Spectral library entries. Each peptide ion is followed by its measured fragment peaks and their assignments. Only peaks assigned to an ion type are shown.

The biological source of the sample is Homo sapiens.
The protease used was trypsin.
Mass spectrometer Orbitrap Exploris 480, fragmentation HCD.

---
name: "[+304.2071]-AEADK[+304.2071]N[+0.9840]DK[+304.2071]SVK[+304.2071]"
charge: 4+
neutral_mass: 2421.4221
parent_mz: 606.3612
peaks:
- {mz: 305.2138, intensity: 100, assignment: "tag ion"}
- {mz: 348.2557, intensity: 8, assignment: "a1+"}
- {mz: 376.2510, intensity: 18, assignment: "b1+"}
- {mz: 451.3192, intensity: 81, assignment: "y1+"}
- {mz: 505.2917, intensity: 17, assignment: "b2+"}
- {mz: 535.3643, intensity: 24, assignment: "y4++"}
- {mz: 550.3867, intensity: 14, assignment: "y2+"}
- {mz: 576.3296, intensity: 9, assignment: "b3+"}
- {mz: 578.0306, intensity: 15, assignment: "y7+++"}
- {mz: 592.8776, intensity: 43, assignment: "y5++"}
- {mz: 619.8461, intensity: 39, assignment: "b6++"}
- {mz: 637.4194, intensity: 14, assignment: "y3+"}
- {mz: 650.3882, intensity: 12, assignment: "y6++"}
- {mz: 677.3594, intensity: 18, assignment: "b7++"}
- {mz: 691.3552, intensity: 45, assignment: "b4+"}
- {mz: 1184.7437, intensity: 10, assignment: "y5+"}
- {mz: 1238.6750, intensity: 10, assignment: "b6+"}
Match confidence: 0.99

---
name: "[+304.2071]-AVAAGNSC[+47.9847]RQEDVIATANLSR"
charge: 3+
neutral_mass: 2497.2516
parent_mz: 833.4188
peaks:
- {mz: 112.0866, intensity: 5, assignment: "imm. R-NH3"}
- {mz: 157.1081, intensity: 5, assignment: "y1-H2O+"}
- {mz: 158.0921, intensity: 5, assignment: "y1-NH3+"}
- {mz: 175.1186, intensity: 27, assignment: "y1+"}
- {mz: 245.1239, intensity: 4, assignment: "y2-NH3+"}
- {mz: 262.1503, intensity: 20, assignment: "y2+"}
- {mz: 285.1664, intensity: 4, assignment: "int. RQ"}
- {mz: 305.2137, intensity: 13, assignment: "tag ion"}
- {mz: 308.1021, intensity: 5, assignment: "int. C[+47.9847]R"}
- {mz: 348.2560, intensity: 10, assignment: "a1+"}
- {mz: 375.2338, intensity: 9, assignment: "y3+"}
- {mz: 376.2510, intensity: 49, assignment: "b1+"}
- {mz: 414.2083, intensity: 6, assignment: "int. RQE"}
- {mz: 447.3253, intensity: 6, assignment: "a2+"}
- {mz: 475.3188, intensity: 65, assignment: "b2+"}
- {mz: 489.2770, intensity: 19, assignment: "y4+"}
- {mz: 529.2351, intensity: 17, assignment: "int. RQED"}
- {mz: 546.3561, intensity: 67, assignment: "b3+"}
- {mz: 560.3137, intensity: 27, assignment: "y5+"}
- {mz: 589.3979, intensity: 5, assignment: "a4+"}
- {mz: 591.7940, intensity: 6, assignment: "b9++"}
- {mz: 617.3925, intensity: 48, assignment: "b4+"}
- {mz: 655.8225, intensity: 4, assignment: "b10++"}
- {mz: 661.3614, intensity: 38, assignment: "y6+"}
- {mz: 674.4131, intensity: 15, assignment: "b5+"}
- {mz: 714.3893, intensity: 4, assignment: "y7-H2O+"}
- {mz: 720.3459, intensity: 7, assignment: "b11++"}
- {mz: 727.8861, intensity: 15, assignment: "y13-H2O++"}
- {mz: 728.3810, intensity: 22, assignment: "y13-NH3++"}
- {mz: 732.3984, intensity: 88, assignment: "y7+"}
- {mz: 736.8929, intensity: 100, assignment: "y13++"}
- {mz: 769.3483, intensity: 6, assignment: "b12-NH3++"}
- {mz: 777.8597, intensity: 18, assignment: "b12++"}
- {mz: 788.4577, intensity: 19, assignment: "b6+"}
- {mz: 827.4681, intensity: 4, assignment: "y8-H2O+"}
- {mz: 845.4816, intensity: 75, assignment: "y8+"}
- {mz: 857.4758, intensity: 6, assignment: "b7-H2O+"}
- {mz: 875.4880, intensity: 28, assignment: "b7+"}
- {mz: 944.5560, intensity: 39, assignment: "y9+"}
- {mz: 1059.5769, intensity: 38, assignment: "y10+"}
- {mz: 1170.6112, intensity: 7, assignment: "y11-H2O+"}
- {mz: 1188.6198, intensity: 17, assignment: "y11+"}
- {mz: 1298.6685, intensity: 6, assignment: "y12-H2O+"}
- {mz: 1299.6528, intensity: 6, assignment: "y12-NH3+"}
- {mz: 1316.6823, intensity: 14, assignment: "y12+"}
Match confidence: 0.90